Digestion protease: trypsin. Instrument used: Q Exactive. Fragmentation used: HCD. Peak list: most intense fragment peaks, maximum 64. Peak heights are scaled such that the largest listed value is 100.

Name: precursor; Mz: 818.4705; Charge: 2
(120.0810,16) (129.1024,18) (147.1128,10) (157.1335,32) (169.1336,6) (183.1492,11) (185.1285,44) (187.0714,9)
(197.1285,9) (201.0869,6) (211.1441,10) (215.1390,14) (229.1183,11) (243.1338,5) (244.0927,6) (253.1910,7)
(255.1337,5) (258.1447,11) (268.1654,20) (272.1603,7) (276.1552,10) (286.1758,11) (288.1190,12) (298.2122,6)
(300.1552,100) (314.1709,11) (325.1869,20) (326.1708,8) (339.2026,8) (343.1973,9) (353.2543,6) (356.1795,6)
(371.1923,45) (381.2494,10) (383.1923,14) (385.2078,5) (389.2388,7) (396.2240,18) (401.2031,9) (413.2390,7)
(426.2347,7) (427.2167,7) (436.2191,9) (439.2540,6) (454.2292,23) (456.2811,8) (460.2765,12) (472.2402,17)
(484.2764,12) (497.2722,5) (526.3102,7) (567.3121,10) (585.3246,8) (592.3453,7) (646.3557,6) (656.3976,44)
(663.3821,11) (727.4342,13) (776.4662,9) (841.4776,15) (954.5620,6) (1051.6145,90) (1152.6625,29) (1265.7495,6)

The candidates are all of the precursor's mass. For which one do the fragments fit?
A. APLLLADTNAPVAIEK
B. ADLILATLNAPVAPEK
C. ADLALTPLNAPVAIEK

Best fit: C

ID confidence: 99%
Assignments: 129.1024: y1-H2O, 147.1128: y1, 157.1335: internal-LA-CO, 169.1336: internal-PV-CO, 183.1492: internal-PL-CO, 185.1285: internal-LA, 187.0714: b2, 197.1285: internal-PV, 211.1441: internal-PL, 215.1390: internal-LT, 229.1183: internal-DL, 243.1338: internal-IE, 258.1447: y2-H2O, 268.1654: internal-APV, 272.1603: a3, 276.1552: y2, 286.1758: internal-ALT, 298.2122: internal-LAL, 300.1552: b3, 314.1709: internal-AIE, 325.1869: internal-PLN, 339.2026: internal-APVA, 343.1973: a4, 371.1923: b4, 381.2494: internal-PVAI, 389.2388: y3, 396.2240: internal-PLNA, 413.2390: internal-DLAL, 426.2347: internal-TPLN, 456.2811: a5, 460.2765: y4, 484.2764: b5, 526.3102: y10²⁺, 567.3121: b6-H2O, 585.3246: b6, 592.3453: internal-PLNAPV, 656.3976: y6, 727.4342: y7, 841.4776: y8, 954.5620: y9, 1051.6145: y10, 1152.6625: y11, 1265.7495: y12